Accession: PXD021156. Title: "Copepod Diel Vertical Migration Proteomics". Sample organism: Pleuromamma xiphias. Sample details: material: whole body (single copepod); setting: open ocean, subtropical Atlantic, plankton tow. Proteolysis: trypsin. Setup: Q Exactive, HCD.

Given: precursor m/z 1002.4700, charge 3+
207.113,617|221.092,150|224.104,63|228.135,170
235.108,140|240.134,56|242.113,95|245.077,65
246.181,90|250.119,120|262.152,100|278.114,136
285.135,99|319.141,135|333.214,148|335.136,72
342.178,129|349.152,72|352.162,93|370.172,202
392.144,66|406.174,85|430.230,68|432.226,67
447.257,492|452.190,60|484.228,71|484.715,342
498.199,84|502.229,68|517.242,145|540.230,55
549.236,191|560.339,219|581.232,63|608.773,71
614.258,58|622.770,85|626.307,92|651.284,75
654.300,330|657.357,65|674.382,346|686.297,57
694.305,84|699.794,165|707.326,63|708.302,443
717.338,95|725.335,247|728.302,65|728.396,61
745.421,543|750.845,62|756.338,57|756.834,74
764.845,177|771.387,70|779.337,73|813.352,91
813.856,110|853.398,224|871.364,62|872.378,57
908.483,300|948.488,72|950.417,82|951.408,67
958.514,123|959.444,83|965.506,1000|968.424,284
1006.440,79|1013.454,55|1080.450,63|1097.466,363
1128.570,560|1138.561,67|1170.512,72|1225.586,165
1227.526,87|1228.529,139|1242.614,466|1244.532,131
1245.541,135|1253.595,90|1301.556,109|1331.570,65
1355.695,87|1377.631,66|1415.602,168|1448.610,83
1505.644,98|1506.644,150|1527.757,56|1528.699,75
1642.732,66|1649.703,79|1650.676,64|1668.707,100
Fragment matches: nothing assigned
Candidates: no confident match
Measured neutral mass: 3004.388 Da